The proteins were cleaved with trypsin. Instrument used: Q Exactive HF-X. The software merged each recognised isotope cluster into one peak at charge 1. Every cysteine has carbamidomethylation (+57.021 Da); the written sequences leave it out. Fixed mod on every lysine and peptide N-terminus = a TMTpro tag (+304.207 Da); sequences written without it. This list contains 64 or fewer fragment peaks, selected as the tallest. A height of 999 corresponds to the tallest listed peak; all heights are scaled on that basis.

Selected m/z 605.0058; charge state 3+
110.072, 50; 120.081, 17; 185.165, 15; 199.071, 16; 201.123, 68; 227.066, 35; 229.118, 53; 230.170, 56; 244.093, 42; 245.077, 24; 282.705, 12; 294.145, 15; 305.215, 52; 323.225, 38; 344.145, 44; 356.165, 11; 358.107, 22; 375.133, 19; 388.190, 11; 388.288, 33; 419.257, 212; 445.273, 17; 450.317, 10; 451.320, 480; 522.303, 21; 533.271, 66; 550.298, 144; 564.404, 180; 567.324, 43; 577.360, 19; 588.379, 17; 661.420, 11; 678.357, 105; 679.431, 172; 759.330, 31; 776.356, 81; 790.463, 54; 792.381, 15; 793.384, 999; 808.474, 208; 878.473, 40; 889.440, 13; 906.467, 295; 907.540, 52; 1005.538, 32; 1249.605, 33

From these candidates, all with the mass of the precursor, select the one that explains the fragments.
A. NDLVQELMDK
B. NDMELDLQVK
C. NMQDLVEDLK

Which one? C, NMQDLVEDLK.

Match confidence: 99%
Marked peaks: b4 at 793.38 | y1 at 451.32 | b5 at 906.47 | b1 at 419.26 | y4 at 808.47 | y2 at 564.40 | y3 at 679.43 | b2 at 550.30 | b3 at 678.36 | b4-NH3 at 776.36 | int DL-CO at 201.12 | b2-NH3 at 533.27 | y4-H2O at 790.46 | int DL at 229.12 | cleaved tag at 305.22 | y5 at 907.54 | int VED at 344.15 | int QD at 244.09 | a5 at 878.47 | int ED-H2O at 227.07 | b8 at 1249.61 | b6 at 1005.54 | int ED at 245.08 | a2 at 522.30 | int MQD at 375.13 | y5-H2O²⁺ at 445.27 | b5-NH3 at 889.44 | y2²⁺ at 282.71 | y3-H2O at 661.42